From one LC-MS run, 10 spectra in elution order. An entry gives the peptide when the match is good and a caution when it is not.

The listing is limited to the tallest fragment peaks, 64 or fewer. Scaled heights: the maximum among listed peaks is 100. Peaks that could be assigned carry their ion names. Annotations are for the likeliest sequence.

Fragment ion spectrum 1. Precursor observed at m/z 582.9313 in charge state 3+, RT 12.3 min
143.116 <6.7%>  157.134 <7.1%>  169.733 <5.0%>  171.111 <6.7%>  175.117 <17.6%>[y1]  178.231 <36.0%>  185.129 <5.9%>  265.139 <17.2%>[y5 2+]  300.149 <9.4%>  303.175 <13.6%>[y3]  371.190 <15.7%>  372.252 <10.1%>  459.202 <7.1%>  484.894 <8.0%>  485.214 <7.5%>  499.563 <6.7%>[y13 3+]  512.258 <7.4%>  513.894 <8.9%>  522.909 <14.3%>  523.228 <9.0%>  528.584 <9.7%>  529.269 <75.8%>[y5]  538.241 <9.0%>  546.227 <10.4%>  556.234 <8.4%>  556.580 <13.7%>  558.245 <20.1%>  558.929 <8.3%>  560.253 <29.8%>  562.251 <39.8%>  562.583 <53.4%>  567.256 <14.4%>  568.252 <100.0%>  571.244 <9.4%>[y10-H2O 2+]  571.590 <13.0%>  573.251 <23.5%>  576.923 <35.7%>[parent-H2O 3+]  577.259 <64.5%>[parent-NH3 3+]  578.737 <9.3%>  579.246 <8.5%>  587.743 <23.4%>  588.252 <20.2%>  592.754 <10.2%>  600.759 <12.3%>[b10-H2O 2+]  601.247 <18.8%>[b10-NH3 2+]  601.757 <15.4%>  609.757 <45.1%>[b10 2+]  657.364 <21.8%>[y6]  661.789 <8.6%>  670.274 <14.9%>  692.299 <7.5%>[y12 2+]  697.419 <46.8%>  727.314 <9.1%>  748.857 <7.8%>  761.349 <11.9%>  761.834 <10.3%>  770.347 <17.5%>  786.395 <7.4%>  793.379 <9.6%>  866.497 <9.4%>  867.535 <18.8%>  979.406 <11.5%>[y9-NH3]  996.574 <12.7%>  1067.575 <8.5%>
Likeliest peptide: YSLHSYATEKPEGAR and a calcium ion in place of two protons (+37.947 Da), position not fixed by the fragments
Chance of being right: 40%
Runners-up: none found

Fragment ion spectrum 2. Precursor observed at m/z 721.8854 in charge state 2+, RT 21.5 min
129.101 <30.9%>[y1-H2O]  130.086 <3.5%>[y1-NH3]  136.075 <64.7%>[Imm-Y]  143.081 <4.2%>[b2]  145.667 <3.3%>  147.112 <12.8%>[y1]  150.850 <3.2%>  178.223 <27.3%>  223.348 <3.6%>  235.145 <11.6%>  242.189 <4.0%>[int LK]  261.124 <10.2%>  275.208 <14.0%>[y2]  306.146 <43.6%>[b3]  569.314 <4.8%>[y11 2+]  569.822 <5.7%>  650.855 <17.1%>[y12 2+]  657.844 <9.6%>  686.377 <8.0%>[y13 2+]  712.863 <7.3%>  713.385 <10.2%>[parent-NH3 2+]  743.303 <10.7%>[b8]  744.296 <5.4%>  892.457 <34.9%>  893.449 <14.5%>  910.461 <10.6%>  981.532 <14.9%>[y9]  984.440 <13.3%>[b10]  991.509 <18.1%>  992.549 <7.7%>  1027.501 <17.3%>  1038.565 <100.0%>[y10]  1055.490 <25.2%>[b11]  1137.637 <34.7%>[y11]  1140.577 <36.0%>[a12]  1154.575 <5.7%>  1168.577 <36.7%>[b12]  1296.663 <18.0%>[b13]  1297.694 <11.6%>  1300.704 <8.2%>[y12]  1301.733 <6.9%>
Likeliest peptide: AAYVGGSDLQALKK and a sodium ion in place of a proton (+21.982 Da), position not fixed by the fragments
Chance of being right: 90%
Runners-up: none found

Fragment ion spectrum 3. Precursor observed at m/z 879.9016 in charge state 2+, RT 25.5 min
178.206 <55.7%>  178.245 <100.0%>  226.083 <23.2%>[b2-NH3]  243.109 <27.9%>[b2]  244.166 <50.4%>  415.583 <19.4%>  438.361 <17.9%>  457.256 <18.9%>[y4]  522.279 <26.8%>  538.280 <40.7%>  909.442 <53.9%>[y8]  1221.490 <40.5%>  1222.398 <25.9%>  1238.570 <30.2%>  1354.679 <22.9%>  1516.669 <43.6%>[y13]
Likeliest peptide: NQYDTDITTYSPQGR
Chance of being right: 60%
Runners-up: none found

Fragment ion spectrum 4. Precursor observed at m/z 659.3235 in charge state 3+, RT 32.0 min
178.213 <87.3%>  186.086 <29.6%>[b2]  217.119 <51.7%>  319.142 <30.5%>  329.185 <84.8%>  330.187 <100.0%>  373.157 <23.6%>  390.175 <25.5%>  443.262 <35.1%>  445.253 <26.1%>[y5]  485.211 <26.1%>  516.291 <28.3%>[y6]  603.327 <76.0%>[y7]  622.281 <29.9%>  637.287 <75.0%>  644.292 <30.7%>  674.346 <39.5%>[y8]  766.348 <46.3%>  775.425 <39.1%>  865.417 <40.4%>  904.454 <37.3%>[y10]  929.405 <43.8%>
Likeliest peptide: NANVSNDTAALETASAAAAGR at M+1
Chance of being right: 90%
Runners-up: none found
PTMs: none

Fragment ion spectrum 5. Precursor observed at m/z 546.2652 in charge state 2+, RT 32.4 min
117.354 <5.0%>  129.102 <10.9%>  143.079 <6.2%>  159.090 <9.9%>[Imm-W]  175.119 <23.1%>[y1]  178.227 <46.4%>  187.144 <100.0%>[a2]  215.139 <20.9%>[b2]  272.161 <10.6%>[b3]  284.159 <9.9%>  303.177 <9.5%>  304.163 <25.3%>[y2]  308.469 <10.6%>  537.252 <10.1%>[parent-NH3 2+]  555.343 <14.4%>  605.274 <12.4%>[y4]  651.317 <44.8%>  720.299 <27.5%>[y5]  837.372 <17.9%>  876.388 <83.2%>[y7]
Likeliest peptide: TLGVDWDER at M+1
Chance of being right: 99%
Runners-up: none found
PTMs: none

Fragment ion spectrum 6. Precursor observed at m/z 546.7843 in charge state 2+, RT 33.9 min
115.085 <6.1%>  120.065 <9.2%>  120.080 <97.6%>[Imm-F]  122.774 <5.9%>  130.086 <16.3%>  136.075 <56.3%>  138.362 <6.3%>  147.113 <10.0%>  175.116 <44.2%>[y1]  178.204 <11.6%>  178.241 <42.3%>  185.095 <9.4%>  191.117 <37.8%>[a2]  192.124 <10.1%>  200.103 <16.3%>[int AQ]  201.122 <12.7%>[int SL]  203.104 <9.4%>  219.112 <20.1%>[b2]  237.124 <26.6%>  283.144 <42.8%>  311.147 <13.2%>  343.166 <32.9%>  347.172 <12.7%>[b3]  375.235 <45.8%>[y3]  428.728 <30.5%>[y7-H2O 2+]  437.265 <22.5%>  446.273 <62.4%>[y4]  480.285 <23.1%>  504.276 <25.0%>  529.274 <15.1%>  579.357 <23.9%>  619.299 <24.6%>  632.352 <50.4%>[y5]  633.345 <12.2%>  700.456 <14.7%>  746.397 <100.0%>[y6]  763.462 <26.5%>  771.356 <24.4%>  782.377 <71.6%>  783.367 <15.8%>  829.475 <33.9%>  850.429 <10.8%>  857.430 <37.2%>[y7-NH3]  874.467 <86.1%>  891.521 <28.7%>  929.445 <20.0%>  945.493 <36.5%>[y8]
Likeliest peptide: FAQNWASLR
Chance of being right: 99%
Runners-up: none found
PTMs: none

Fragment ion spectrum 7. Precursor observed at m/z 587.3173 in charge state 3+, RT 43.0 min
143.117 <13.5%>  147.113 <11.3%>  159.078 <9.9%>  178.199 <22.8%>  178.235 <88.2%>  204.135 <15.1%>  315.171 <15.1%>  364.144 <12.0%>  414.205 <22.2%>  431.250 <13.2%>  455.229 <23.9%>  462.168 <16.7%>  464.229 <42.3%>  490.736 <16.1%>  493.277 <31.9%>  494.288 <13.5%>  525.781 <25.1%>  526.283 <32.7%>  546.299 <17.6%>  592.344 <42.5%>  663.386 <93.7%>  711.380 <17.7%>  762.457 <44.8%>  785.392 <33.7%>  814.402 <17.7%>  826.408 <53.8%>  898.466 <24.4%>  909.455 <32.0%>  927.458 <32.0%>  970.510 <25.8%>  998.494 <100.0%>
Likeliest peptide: no confident match

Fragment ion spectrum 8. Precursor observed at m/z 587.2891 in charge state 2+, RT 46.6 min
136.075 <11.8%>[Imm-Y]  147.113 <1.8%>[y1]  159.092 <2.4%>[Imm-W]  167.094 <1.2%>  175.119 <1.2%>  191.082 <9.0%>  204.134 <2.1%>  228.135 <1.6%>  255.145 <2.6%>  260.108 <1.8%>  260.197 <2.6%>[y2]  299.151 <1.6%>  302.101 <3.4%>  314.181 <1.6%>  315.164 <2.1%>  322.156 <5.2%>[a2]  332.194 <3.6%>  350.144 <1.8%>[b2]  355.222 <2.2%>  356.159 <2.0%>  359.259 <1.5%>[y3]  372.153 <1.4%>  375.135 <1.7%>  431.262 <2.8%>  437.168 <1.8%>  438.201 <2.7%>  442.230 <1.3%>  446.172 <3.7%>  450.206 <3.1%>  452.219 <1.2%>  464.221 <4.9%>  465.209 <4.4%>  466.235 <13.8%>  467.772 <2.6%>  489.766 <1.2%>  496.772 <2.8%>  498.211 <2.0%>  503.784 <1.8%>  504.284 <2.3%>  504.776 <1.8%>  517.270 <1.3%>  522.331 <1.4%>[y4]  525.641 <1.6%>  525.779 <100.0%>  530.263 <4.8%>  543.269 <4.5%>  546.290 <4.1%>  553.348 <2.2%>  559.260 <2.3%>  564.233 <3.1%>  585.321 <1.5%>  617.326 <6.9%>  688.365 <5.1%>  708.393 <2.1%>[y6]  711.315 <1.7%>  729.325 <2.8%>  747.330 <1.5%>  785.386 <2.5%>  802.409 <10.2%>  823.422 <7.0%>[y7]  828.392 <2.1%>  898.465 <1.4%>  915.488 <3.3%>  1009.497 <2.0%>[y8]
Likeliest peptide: YWDADYVIK at M+1
Chance of being right: 90%
Runners-up: none found
PTMs: none

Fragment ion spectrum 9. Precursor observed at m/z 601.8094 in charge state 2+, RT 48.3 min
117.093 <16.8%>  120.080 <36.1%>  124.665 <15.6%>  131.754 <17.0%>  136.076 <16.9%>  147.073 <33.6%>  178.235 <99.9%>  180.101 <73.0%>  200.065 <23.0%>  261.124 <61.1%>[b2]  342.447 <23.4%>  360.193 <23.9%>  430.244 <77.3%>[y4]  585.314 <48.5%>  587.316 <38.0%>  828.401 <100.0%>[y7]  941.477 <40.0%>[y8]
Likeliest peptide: IM[Oxidation]LPWDPTGR at M+1
Chance of being right: 75%
Runners-up: none found

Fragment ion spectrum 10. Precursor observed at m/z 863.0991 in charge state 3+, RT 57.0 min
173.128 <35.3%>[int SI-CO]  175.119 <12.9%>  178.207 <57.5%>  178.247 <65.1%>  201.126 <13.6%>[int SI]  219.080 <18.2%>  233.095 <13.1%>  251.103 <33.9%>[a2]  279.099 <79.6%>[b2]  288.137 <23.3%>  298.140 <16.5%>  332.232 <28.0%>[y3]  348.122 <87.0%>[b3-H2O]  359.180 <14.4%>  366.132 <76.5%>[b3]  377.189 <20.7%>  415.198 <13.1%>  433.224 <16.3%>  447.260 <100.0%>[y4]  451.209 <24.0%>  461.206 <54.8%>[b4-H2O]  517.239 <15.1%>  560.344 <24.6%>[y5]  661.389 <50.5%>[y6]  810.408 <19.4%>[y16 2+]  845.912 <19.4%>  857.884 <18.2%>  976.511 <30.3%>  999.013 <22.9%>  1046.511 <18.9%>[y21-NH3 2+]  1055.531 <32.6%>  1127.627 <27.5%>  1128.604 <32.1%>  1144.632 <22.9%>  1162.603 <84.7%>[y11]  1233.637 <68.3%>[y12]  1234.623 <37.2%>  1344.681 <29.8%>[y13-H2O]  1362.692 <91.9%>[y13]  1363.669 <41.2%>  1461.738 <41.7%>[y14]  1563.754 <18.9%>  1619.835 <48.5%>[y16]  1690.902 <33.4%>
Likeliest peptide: YDSILGTFAGTVEAGEDSITIN[Deamidated]GKK
Chance of being right: 98%
Runners-up: none found
PTMs: deamidation on N22

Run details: Species of origin: Pyropia haitanensis. The sample: material: thalli; treatment: hydrated (control). Proteins were cut into peptides with trypsin. Spectra were recorded on Orbitrap Fusion Lumos using HCD fragmentation.